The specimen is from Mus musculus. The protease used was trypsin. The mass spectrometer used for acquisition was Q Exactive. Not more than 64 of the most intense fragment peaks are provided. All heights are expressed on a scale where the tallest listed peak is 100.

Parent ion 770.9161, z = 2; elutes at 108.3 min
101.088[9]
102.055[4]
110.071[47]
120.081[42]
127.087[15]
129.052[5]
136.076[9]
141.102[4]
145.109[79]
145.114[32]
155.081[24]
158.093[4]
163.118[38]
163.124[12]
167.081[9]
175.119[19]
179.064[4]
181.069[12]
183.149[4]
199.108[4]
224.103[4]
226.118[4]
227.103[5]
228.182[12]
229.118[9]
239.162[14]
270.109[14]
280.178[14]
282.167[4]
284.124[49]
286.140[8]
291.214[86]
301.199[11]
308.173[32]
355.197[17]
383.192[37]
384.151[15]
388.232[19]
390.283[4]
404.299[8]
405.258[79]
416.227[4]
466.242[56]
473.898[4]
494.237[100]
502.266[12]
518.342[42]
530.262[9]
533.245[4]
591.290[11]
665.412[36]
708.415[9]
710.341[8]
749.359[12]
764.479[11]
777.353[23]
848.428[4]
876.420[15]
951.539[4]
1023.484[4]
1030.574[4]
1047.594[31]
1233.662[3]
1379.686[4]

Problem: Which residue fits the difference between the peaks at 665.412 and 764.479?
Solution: Difference 99.067, in line with valine (V) (residue mass 99.068).

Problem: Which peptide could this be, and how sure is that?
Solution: (itraq4)-YGEPGEVFINK(itraq4)
Confidence: confident, 99%
Could also be: none

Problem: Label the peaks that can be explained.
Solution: immonium E at 102.055, immonium F at 120.081, internal-PG-28 at 127.087, immonium Y at 136.076, whole tag at 145.109, internal-PG at 155.081, internal-EP-28 at 199.108, internal-EP at 227.103, internal-EV at 229.118, a1 at 280.178, internal-GEP at 284.124, internal-GEV at 286.140, y1 at 291.214, b1 at 308.173, internal-PGEV at 383.192, y2-17 at 388.232, y2 at 405.258, a3 at 466.242, b3 at 494.237, y3 at 518.342, internal-PGEVF at 530.262, b4 at 591.290, y4 at 665.412, a6 at 749.359, y5 at 764.479, b6 at 777.353, a7 at 848.428, b7 at 876.420, b8 at 1023.484, y8-17 at 1030.574, y8 at 1047.594, y10 at 1233.662

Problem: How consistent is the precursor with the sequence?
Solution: Calculated m/z 770.9161 implies an error of 0.0 ppm.

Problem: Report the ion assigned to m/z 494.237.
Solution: m/z 494.237 = b3; the first 3 residues (YGE), charge 1+.

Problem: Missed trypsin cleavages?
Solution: None.

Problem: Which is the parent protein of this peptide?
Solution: Splicing factor, proline- and glutamine-rich (Sfpq, Q8VIJ6), residues 312 to 322.